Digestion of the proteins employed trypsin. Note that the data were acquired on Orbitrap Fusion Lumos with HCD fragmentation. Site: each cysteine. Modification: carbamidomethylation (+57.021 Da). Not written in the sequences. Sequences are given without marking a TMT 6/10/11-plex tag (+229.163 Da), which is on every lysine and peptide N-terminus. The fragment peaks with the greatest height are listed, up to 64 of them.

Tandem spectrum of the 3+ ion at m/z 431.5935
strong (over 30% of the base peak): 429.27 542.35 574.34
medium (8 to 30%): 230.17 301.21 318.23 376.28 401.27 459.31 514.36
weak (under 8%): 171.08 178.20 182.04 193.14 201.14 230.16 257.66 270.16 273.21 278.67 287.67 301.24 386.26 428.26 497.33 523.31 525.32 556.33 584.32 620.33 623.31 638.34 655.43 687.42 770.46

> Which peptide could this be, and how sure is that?
AQLIDM[+15.9949]K [0.99]

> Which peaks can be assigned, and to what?
m/z 230.17: tag ion
m/z 273.21: a1
m/z 301.21: b1
m/z 376.28: y1
m/z 401.27: a2
m/z 429.27: b2
m/z 459.31: y2-CH4SO
m/z 514.36: a3
m/z 523.31: y2
m/z 525.32: b3-NH3
m/z 542.35: b3
m/z 574.34: y3-CH4SO
m/z 620.33: y3-H2O
m/z 638.34: y3
m/z 655.43: b4
m/z 687.42: y4-CH4SO
m/z 770.46: b5

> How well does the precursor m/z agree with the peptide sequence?
Taking 431.5931 as the calculated m/z, the error equals +0.9 ppm.